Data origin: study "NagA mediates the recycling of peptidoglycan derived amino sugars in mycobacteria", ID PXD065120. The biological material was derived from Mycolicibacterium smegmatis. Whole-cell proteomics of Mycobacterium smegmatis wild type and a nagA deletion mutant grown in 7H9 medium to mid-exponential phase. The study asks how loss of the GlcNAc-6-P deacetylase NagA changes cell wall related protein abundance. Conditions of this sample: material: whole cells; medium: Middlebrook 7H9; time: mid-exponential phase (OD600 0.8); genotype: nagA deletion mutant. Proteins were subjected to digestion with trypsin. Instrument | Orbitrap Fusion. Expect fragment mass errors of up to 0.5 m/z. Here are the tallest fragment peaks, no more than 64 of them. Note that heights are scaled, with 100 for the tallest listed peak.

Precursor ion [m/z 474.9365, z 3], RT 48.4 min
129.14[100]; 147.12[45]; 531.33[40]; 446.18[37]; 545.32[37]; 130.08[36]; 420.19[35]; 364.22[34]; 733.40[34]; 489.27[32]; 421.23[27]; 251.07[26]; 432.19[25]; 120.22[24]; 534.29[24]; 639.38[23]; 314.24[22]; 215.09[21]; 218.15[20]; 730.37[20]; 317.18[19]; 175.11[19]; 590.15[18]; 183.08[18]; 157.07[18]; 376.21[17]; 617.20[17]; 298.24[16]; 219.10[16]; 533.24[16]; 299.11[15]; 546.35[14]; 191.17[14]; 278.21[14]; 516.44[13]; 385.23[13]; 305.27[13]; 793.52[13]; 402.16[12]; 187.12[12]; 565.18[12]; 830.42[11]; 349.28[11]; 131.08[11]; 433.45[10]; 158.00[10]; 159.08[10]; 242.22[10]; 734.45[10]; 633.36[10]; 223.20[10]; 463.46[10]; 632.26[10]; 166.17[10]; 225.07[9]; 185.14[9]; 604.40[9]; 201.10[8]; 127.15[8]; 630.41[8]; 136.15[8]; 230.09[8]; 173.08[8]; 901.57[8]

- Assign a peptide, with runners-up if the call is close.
  IHLVTGDGVVDVAK
Posterior probability: 99%

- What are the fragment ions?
  y1 147.12, y2 218.15, y3 317.18, y4 432.19, y5 531.33, y6 630.41, y8++ 402.16, b2 251.07, b3 364.22, y1-H2O 129.14, y2-NH3 201.10

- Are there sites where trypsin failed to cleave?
  No site was missed.

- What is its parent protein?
  HpcE protein (MSMEG_2007, A0QTY3), residues 10 to 23.

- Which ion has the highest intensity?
  m/z 129.14 is y1-H2O: the last residue (K), charge 1+ after loss of water.

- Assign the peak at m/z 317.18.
  At m/z 317.18: y3, corresponding to the last 3 residues (VAK), charge 1+.